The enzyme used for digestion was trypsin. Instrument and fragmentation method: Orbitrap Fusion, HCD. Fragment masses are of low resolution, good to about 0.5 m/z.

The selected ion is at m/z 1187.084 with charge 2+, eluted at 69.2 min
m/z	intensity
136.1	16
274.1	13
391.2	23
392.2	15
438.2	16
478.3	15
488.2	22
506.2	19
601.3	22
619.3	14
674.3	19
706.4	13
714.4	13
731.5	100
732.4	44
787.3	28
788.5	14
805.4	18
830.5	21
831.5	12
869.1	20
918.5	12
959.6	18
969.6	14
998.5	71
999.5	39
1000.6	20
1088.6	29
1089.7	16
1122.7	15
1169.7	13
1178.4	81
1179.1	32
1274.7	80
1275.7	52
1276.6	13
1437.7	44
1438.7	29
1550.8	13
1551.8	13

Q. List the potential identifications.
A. EGSYSISVLYGEEEVPRSPFK
Probability correct: 99%

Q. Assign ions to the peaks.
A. 136.1 [imm Y] | 274.1 [b3] | 391.2 [y3] | 478.3 [y4] | 506.2 [b5-H2O] | 619.3 [b6-H2O] | 706.4 [b7-H2O] | 714.4 [y6-NH3] | 731.5 [y6] | 732.4 [y6 isotope] | 805.4 [b8-H2O] | 830.5 [y7] | 831.5 [y7 isotope] | 869.1 [y15++] | 918.5 [b9-H2O] | 959.6 [y8] | 1088.6 [y9] | 1089.7 [y9 isotope] | 1122.7 [y20++] | 1178.4 [precursor-H2O++] | 1179.1 [precursor-NH3++] | 1274.7 [y11] | 1275.7 [y11 isotope] | 1437.7 [y12] | 1438.7 [y12 isotope] | 1550.8 [y13] | 1551.8 [y13 isotope]